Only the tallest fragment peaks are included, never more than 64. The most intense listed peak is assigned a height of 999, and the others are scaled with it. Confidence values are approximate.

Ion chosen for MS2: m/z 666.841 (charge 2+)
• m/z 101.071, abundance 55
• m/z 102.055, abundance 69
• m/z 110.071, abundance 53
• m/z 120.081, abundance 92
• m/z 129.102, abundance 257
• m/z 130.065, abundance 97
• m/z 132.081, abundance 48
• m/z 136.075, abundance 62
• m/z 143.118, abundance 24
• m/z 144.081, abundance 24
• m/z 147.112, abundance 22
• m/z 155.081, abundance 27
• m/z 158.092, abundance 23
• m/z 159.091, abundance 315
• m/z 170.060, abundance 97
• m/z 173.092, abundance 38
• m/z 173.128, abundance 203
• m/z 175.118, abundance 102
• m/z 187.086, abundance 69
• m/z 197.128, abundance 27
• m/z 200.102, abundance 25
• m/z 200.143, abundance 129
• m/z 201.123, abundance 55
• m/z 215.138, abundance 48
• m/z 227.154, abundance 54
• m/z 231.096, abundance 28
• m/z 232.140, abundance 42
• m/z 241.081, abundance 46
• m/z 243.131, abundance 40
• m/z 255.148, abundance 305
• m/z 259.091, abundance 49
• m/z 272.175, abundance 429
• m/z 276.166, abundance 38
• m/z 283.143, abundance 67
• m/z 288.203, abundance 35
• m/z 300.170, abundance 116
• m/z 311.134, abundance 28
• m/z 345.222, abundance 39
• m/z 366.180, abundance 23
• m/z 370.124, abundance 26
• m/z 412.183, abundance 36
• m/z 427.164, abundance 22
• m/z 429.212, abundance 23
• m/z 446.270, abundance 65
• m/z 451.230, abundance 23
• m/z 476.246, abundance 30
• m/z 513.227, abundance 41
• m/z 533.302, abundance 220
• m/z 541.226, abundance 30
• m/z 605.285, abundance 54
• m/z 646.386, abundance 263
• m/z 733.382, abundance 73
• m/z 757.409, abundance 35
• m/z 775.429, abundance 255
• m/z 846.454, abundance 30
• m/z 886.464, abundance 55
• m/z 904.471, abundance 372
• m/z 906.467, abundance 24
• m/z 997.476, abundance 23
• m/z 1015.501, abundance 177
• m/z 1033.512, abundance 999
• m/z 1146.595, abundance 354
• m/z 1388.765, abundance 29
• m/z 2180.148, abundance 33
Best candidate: WLEEELSTLGR
P(correct): 0.99
Mods: none; Bonds covered: 10 of 10; Organism: Mus musculus; Neutral mass: 1331.667 Da; Order not shown by the fragments: none
Annotated peaks: 102.06 [imm(E)], 158.09 [y1-NH3], 159.09 [imm(W)], 173.13 [internal LS-CO], 175.12 [y1], 197.13 [internal TL-H2O], 201.12 [internal LS], 215.14 [internal TL], 231.10 [internal EE-CO], 232.14 [y2], 241.08 [internal EE-H2O], 243.13 [internal LE], 259.09 [internal EE], 272.18 [a2], 300.17 [b2], 345.22 [y3], 429.21 [b3], 446.27 [y4], 533.30 [y5], 646.39 [y6], 775.43 [y7], 886.46 [y8-H2O], 904.47 [y8], 1015.50 [y9-H2O], 1033.51 [y9], 1146.60 [y10]

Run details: Sampled organism(s): Mus musculus. Conditions of this sample: material: heart. Protein cleavage by trypsin. Note that the instrument was Q Exactive.